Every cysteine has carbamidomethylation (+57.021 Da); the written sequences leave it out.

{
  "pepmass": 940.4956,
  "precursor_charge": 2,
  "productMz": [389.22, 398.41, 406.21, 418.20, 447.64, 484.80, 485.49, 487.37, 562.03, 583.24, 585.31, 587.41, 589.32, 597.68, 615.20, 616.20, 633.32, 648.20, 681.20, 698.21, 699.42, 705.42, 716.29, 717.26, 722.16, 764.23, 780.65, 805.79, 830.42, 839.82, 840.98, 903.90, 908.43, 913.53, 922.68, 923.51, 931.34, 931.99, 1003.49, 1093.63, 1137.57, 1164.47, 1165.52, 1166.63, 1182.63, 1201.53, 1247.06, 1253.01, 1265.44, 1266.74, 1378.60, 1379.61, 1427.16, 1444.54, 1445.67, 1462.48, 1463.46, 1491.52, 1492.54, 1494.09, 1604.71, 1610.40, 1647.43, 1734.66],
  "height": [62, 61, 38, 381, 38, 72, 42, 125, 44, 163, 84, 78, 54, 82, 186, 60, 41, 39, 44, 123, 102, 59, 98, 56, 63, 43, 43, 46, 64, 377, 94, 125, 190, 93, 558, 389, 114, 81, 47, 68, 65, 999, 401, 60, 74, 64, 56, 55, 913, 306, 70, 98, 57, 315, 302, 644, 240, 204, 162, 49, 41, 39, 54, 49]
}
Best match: QFILLTPQSM(+15.99)SSLPSSK (highly likely)
Modified residues: oxidation on M10
Elemental formula: C83H138N20O27S
Monoisotopic mass: 1878.9761 Da
Precursor error: +0.3 ppm
Intensity explained: 58%
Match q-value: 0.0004
From protein: Structural maintenance of chromosomes protein 6 (SMC6, Q96SB8)
Taxon: Homo sapiens
Measured neutral mass: 1878.977 Da
Order taken from the database: Q1-F2, P7-M10, S11-L13, P14-K17
What each peak is:
y4	418.20
y7	705.42
y11	1164.47
y11^2+	583.24
y12	1265.44
y12^2+	633.32
y13	1378.60
y14	1491.52
y15	1604.71
b3	389.22
b5	615.20
b6	716.29
b13	1462.48
y16-NH3	1734.66
b6-H2O	698.21
b13-H2O	1444.54
p-H2O^2+	931.34
b5 isotope	616.20
b6 isotope	717.26
y11 isotope	1165.52
b13-H2O isotope	1445.67
b13 isotope	1463.46
y14 isotope	1492.54

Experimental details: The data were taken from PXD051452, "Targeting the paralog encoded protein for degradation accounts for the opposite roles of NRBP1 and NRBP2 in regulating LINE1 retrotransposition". The biological source of the sample is Homo sapiens. Sample conditions: strain: MCF-7; material: cells; extract: immunoprecipitate, in-gel trypsin digest. Peptides were produced with trypsin as the protease. The fragment scans are low resolution (about ±0.5 m/z).